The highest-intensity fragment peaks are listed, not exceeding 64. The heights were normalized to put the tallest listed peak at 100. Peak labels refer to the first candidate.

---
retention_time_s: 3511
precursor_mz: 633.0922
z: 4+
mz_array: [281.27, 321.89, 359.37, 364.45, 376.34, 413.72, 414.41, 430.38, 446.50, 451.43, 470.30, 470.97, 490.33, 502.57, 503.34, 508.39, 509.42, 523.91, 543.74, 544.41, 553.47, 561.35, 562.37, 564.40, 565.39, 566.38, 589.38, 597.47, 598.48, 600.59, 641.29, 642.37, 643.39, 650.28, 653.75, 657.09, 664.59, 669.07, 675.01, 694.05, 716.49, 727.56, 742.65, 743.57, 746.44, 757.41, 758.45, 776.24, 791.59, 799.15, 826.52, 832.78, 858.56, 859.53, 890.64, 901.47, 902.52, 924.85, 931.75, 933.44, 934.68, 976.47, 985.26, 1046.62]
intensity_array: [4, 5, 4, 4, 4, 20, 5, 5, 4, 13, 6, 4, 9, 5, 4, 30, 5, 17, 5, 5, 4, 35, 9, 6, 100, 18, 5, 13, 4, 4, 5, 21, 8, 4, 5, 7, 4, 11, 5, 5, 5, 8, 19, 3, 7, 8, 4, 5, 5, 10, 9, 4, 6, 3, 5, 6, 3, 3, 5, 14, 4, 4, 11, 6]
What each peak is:
m/z 451.43: y1
m/z 508.39: y2
m/z 565.39: y3
m/z 664.59: y4
m/z 669.07: y10²⁺
m/z 742.65: y11²⁺
m/z 799.15: y12²⁺
m/z 985.26: y15²⁺
m/z 561.35: b3
m/z 1046.62: b7
m/z 523.91: b7²⁺
m/z 597.47: b8²⁺
m/z 933.44: b6 or b14²⁺
m/z 509.42: y2 iso1
m/z 562.37: b3 iso1
m/z 566.38: y3 iso1
Peptide: [+304.2054]-ANAP[+15.9949]C[+57.0215]VIFIDELDSVGGK[+304.2054]
Est. probability: 0.70
Precursor neutral mass: 2528.340 Da

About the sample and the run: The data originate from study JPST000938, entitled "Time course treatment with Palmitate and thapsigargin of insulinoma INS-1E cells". Source species: Rattus rattus. Sample details: material: INS-1E insulinoma cells; strain: INS-1E. The protein sample was treated with trypsin for digestion. Fragmentation was carried out by CID, with LTQ Orbitrap Velos as the instrument. Fragment m/z values are accurate only to about 0.5.